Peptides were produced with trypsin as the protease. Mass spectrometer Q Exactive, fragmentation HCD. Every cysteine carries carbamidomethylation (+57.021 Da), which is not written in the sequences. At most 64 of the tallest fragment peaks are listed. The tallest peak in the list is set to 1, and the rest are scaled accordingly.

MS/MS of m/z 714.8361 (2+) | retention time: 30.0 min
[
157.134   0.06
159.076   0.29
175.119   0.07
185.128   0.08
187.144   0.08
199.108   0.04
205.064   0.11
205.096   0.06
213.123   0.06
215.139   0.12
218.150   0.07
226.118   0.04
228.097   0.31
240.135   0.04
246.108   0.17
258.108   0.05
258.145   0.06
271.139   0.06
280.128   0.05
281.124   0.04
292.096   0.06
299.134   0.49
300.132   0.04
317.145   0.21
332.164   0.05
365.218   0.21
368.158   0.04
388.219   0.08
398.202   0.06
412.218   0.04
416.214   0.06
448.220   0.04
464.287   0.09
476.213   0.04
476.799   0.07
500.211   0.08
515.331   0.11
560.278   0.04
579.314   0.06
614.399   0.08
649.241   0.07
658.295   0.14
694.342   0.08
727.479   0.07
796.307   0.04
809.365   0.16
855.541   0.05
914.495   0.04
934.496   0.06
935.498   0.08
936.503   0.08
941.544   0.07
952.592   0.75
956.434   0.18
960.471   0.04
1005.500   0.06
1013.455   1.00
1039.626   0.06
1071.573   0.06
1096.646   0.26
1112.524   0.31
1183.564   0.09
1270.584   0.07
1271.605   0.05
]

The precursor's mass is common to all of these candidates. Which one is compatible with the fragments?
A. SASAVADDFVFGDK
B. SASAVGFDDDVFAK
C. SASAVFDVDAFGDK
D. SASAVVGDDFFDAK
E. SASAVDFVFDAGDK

Answer: B

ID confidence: 99%
Labelled peaks:
ion	m/z
b2+	159.076
int. GF	205.096
y2+	218.150
b3-H2O+	228.097
int. SAV-H2O	240.135
b3+	246.108
int. SAV	258.145
b4-H2O+	299.134
b4+	317.145
y3+	365.218
a5+	388.219
b5-H2O+	398.202
b5+	416.214
y4+	464.287
y5+	579.314
y6+	694.342
y7+	809.365
y8+	956.434
y9+	1013.455
y10+	1112.524
y11+	1183.564
y12+	1270.584